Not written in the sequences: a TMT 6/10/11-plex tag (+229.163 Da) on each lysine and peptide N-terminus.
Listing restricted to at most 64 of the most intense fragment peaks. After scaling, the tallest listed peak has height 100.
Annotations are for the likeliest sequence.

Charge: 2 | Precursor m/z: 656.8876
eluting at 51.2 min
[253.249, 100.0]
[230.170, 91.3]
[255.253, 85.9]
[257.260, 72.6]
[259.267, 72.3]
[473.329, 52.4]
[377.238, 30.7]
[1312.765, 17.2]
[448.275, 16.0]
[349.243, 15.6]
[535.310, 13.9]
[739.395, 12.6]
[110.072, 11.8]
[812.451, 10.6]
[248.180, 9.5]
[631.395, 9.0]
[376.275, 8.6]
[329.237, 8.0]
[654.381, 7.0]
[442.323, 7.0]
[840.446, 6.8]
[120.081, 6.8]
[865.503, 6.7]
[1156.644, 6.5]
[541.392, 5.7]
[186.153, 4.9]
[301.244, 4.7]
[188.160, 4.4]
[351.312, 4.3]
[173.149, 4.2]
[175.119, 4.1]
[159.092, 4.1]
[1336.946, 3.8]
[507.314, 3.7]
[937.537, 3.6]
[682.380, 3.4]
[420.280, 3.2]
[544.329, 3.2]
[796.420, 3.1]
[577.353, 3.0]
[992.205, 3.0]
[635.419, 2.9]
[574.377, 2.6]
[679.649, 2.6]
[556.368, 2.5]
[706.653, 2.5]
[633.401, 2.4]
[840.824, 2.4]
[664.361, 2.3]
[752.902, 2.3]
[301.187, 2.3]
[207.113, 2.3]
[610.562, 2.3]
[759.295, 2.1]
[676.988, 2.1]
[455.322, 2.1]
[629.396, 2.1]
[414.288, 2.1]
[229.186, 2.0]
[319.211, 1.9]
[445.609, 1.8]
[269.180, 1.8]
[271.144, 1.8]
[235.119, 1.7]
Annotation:
intact tag	230.17
y2	473.33
b1	377.24
p	1312.77
b2	448.28
a1	349.24
b3	535.31
b5	739.40
a6	812.45
y4	631.40
y1	376.28
a4	654.38
b6	840.45
immonium F	120.08
y6	865.50
a3	507.31
b4	682.38
a2	420.28
y3	574.38
y3-H2O	556.37
b4-H2O	664.36
y2-H2O	455.32
Putative IDs:
1) FASFGTPK 99%
Modifications: only the fixed ones
Monoisotopic mass: 1311.7593 Da
Intensity explained: 41%
Cleavages seen: 7 of 7
Protein: Beta-galactosidase (KIW84_071897, A0A9D4VLY0)
Location: 818-825
Precursor neutral mass: 1311.761 Da
Specificity: one end was not made by the enzyme

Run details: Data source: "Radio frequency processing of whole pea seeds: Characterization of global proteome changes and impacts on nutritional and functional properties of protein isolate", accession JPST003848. The sample was prepared from Lathyrus oleraceus subsp. oleraceus. Sample conditions: material: seed protein isolate. Digest: trypsin. Tandem mass spectra were obtained on Q Exactive.